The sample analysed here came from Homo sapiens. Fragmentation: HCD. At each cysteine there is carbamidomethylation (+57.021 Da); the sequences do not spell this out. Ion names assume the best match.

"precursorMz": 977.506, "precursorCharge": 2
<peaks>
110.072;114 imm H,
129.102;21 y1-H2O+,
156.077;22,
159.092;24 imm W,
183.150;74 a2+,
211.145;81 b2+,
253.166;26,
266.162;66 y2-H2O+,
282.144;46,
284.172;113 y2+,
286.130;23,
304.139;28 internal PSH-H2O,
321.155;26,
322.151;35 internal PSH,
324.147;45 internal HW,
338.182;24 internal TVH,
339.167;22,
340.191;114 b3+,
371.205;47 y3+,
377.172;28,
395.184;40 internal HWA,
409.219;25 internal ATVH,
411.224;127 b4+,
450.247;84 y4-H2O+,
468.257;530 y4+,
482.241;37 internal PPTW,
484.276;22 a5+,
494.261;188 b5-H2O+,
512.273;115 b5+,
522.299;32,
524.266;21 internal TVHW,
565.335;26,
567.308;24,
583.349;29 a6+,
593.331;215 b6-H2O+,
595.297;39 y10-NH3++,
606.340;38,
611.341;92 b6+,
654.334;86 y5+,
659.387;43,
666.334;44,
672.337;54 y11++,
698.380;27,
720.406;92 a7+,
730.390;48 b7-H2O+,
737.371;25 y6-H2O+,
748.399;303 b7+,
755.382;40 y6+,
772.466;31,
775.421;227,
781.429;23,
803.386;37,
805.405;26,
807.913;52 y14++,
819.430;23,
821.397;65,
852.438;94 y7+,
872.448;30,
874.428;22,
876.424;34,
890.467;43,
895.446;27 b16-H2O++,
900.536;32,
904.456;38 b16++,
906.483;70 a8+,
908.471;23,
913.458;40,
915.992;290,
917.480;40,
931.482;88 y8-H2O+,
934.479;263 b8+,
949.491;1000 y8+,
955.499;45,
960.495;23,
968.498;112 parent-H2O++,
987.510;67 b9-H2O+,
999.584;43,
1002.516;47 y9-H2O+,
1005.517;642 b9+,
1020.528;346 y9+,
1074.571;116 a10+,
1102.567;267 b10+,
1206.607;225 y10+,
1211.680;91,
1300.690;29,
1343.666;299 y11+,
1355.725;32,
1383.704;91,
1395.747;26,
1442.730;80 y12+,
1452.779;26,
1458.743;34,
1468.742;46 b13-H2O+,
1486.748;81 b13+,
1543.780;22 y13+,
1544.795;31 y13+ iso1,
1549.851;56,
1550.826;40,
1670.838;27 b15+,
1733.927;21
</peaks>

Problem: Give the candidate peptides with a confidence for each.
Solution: PLEATVHWAPPTWPSHK
Assignment confidence: near certain, 99%

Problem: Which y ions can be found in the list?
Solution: y2, y3, y4, y5, y6, y7, y8, y9, y10, y11, y12, y13 and y14.